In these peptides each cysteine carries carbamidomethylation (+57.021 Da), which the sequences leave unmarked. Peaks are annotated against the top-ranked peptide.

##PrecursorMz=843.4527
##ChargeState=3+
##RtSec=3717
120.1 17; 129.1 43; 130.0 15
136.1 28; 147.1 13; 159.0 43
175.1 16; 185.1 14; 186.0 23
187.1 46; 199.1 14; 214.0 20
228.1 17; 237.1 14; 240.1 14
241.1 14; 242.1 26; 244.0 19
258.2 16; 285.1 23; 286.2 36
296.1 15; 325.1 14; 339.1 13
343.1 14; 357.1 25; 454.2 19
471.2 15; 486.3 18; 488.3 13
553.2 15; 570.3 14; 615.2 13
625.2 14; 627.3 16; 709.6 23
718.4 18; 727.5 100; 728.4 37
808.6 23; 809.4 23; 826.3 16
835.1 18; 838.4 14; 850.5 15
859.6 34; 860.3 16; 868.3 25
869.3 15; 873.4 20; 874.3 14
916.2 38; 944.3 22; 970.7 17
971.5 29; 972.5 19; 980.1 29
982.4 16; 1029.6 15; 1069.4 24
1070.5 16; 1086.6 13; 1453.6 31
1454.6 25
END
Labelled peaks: 129.1 (y1-H2O) | 136.1 (Y immonium) | 147.1 (y1) | 159.0 (a2) | 187.1 (b2) | 258.2 (a3 or y2-H2O) | 286.2 (b3) | 339.1 (b4-H2O) | 357.1 (b4) | 454.2 (b5-NH3) | 471.2 (b5) | 486.3 (y4) | 553.2 (b6-NH3) | 570.3 (b6) | 615.2 (y5) | 727.5 (y13++) | 850.5 (y7-H2O or y15-H2O++) | 859.6 (y15++) | 868.3 (y7) | 869.3 (y7 isotope) | 916.2 (y16++) | 980.1 (y17++) | 982.4 (y8) | 1029.6 (y18++) | 1069.4 (y9) | 1086.6 (y19++) | 1453.6 (y13) | 1454.6 (y13 isotope)
Peptide call: SVVANVQITYPSTVSNPREPLEK (confidence 99%)
Mods: none
Chemical formula: C111H182N30O37
Calculated mass: 2527.3282 Da
Share of listed intensity explained: 53%
Protein: Ig-like domain-containing protein (A0A913YIU1)
Location: 317-339
Protein's organism: Exaiptasia diaphana
Specificity: one end was not made by the enzyme
Order taken from the database: S1-V2, T9-Y10, P11-V14, P17-R18, P20-E22

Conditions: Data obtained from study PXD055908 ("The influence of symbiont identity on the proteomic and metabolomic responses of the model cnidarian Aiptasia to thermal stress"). Organism: Exaiptasia diaphana. Recorded for this sample: material: host tissue fraction (symbionts removed). Protease for the digest: trypsin. Fragment spectra were generated by HCD and measured on Orbitrap Fusion Lumos. Fragment m/z values are accurate only to about 0.5.